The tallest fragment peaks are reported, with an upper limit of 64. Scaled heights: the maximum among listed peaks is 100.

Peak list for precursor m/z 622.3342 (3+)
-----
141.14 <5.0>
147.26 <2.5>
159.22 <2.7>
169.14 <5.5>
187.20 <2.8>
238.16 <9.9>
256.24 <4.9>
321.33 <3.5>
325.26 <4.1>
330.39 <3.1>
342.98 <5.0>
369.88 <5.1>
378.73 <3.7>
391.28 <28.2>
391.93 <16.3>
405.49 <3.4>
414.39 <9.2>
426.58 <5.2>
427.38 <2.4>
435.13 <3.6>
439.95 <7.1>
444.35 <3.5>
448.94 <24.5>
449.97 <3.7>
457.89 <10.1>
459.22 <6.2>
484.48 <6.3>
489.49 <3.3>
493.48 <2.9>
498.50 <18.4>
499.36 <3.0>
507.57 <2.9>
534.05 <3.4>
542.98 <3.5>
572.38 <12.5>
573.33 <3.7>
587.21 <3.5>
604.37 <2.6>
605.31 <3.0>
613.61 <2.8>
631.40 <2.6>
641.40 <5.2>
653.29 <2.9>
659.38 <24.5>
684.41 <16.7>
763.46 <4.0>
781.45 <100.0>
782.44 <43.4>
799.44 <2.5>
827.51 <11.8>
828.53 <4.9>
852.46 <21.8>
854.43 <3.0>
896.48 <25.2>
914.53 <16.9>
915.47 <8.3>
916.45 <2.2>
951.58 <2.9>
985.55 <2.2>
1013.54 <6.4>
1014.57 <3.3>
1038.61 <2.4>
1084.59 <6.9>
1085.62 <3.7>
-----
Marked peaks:
m/z 852.46: y9
m/z 985.55: a10
m/z 1013.54: b10
m/z 1084.59: b11
Peptide matches:
1. RSSLQSPASVAPPQGPGTK (0.60)
2. another sequence or form (0.40)
Precursor neutral mass: 1863.981 Da

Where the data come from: Conditions of this sample: run type: standard. MS2 fragmentation method: HCD. Source: synthetic peptides.